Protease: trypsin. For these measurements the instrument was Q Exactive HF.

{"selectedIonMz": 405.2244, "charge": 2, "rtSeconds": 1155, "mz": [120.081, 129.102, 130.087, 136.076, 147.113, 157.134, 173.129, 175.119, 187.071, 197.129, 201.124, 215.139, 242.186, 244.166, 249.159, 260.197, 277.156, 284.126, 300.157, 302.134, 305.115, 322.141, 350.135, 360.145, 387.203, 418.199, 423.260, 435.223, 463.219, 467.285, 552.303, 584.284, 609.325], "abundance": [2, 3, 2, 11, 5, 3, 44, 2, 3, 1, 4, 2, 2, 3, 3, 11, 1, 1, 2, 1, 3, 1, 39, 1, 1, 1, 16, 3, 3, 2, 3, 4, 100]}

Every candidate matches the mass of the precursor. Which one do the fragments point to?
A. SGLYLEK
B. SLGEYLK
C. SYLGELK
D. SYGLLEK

B = SLGEYLK. Matches (b and y ions) = 2 for A, 6 for B, 2 for C and 1 for D.

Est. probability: 99%
What each peak is: 609.325 is y5; 173.129 is a2; 350.135 is int(GEY); 423.260 is y3; 136.076 is imm Y; 260.197 is y2; 147.113 is y1; 201.124 is b2; 129.102 is y1-H2O; 187.071 is int(GE); 463.219 is int(LGEY); 552.303 is y4; 249.159 is int(YL-CO); 300.157 is int(LGE); 242.186 is y2-H2O; 130.087 is y1-NH3; 277.156 is int(YL)